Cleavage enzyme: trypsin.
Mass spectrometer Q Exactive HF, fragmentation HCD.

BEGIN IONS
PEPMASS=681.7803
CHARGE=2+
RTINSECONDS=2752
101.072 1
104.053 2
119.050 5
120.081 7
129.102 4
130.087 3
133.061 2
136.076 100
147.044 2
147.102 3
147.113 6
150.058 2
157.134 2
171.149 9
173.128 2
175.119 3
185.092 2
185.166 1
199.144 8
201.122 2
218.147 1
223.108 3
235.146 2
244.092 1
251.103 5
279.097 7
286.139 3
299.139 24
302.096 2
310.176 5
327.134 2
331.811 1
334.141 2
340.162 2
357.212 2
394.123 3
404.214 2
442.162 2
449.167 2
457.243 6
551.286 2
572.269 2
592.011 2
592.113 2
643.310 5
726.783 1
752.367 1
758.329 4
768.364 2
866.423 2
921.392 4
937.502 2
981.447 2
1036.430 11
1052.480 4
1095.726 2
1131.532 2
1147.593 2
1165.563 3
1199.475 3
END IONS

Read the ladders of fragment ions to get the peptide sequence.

The precursor at m/z 681.7803 with charge 2+ has a neutral mass of 1361.546 Da.

y ions: C-terminus first, starting mass water plus a proton (19.018):
y1 147.113: +128.095 = K
y2 310.176: +163.063 = Y
y3 457.243: +147.067 = F
y4 572.269: +115.026 = D
y5 643.310: +71.041 = A
y6 758.329: +115.019 = D
y7 921.392: +163.063 = Y
y8 1036.430: +115.038 = D
y9 1199.475: +163.045 = Y
MH+ minus the last y ion: 163.08 = Y

b-ion ladder, read starting at the N-terminus, from a single proton (1.007):
b2 327.134: +326.127 = a gap consistent with Y + Y
b3 442.162: +115.028 = D

The peptide that matches is YYDYDADFYK, with a calculated mass of 1361.545 Da.

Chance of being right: 99%
Ion assignments: 120.081 = imm(F) | 129.102 = y1-H2O | 130.087 = y1-NH3 | 136.076 = imm(Y) | 147.113 = y1 | 251.103 = int(YD-CO) | 279.097 = int(YD) | 299.139 = a2 | 302.096 = int(DAD) | 310.176 = y2 | 327.134 = b2 | 334.141 = int(ADF) | 394.123 = int(DYD) | 442.162 = b3 | 449.167 = int(DADF) | 457.243 = y3 | 572.269 = y4 | 643.310 = y5 | 758.329 = y6 | 921.392 = y7 | 1036.430 = y8 | 1199.475 = y9